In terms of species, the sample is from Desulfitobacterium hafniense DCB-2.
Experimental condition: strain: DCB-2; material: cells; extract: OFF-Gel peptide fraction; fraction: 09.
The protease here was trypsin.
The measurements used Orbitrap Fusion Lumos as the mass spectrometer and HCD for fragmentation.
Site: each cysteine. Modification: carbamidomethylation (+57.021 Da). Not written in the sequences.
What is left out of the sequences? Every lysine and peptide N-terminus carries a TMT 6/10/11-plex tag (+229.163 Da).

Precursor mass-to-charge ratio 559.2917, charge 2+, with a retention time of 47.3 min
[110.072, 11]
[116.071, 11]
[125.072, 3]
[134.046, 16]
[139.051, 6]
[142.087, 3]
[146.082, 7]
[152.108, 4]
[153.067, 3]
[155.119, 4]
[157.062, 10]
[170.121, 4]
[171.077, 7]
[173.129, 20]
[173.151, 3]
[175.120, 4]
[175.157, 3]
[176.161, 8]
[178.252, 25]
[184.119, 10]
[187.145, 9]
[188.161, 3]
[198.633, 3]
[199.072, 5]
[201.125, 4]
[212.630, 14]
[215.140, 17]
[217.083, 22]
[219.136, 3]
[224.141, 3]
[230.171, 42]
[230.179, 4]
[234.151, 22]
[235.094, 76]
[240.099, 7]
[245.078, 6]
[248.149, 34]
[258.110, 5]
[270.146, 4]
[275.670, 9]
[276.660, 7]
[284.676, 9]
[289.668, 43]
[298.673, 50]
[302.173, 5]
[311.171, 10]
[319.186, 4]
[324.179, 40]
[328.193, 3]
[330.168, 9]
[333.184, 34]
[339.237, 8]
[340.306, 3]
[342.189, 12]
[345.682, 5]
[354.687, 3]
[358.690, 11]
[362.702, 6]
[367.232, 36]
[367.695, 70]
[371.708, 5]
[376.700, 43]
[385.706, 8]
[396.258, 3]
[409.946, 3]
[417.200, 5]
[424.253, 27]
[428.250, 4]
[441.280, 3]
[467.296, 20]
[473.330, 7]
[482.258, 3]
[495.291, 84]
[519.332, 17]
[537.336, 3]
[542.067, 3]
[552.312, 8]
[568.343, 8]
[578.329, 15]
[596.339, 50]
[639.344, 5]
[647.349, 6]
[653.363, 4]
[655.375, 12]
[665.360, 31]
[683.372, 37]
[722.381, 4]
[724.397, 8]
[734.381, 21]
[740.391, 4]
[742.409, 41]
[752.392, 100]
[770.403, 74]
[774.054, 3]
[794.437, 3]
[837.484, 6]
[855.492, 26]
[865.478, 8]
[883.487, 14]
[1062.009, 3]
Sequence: HGATSSLTD (very strong)
PTMs: only the fixed ones; Calculated mass: 1116.5614 Da; Error: +6.7 ppm; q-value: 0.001; Taxon: Desulfitobacterium hafniense
What each peak is: 134.046 y1 | 235.094 y2 | 367.232 b1 | 424.253 b2 | 495.291 b3 | 596.339 b4 | 298.673 b4++ | 683.372 b5 | 342.189 b5++ | 770.403 b6 | 385.706 b6++ | 883.487 b7 | 217.083 y2-H2O | 330.168 y3-H2O | 417.200 y4-H2O | 578.329 b4-H2O | 289.668 b4-H2O++ | 665.360 b5-H2O | 333.184 b5-H2O++ | 752.392 b6-H2O | 376.700 b6-H2O++ | 865.478 b7-H2O | 339.237 a1 | 396.258 a2 | 467.296 a3 | 568.343 a4 | 655.375 a5 | 742.409 a6 | 855.492 a7 | 173.129 int(SL-CO) | 187.145 int(LT-CO) | 201.125 int(SL) | 215.140 int(LT) | 302.173 int(SLT) | 110.072 immonium H | 230.171 intact tag